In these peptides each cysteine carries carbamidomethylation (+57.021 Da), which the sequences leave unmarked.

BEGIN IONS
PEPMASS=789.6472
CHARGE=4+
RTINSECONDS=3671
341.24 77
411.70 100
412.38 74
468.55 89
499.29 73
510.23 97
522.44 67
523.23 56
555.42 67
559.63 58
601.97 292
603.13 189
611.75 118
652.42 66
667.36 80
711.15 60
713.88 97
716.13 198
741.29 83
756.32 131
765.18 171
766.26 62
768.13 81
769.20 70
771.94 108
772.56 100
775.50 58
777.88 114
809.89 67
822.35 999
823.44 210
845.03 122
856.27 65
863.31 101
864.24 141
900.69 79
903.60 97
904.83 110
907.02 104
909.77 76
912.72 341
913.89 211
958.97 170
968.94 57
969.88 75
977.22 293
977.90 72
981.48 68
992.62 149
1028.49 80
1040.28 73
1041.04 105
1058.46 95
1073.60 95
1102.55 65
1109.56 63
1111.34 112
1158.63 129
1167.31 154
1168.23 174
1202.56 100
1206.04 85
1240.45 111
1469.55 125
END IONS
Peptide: GPGQVSTAASALSLDLQEVEPLGLPQAS[Phospho]PSR
Match probability: 65%
Next best: GPGQVSTAASALSLDLQEVEPLGLPQASPS[Phospho]R (confidence 25%)
Protein match: Enhancer of mRNA-decapping protein 4 (Edc4, Q3UJB9); Taxon: Mus musculus; Precursor neutral mass: 3154.560 Da
Identified fragments, taking the likeliest candidate:
ion	m/z
y7	822.35
b19++	912.72
y11++	601.97
y7 isotope	823.44
y13++	716.13
parent-H3PO4++++	765.18
y9	992.62
b24-H2O++	1158.63
b23++	1111.34
b14	1240.45
b18++	863.31
y11	1202.56
y7++	411.70
y19++	1058.46
b22-H2O++	1073.60
y8++	468.55
y3-H2O	341.24
y17-H3PO4++	909.77
y5-H3PO4	499.29
b10	856.27
b13-H2O	1109.56

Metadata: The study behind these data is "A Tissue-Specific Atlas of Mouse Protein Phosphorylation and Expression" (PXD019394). The sample comes from Mus musculus. Conditions of this sample: run type: fraction series; material: testis; extract: phosphopeptides, SCX-IMAC enrichment; fraction: 3. Peptides were generated by digestion with trypsin. Measured on LTQ Orbitrap (CID). Low-resolution MS/MS; allow 0.5 m/z on fragment masses.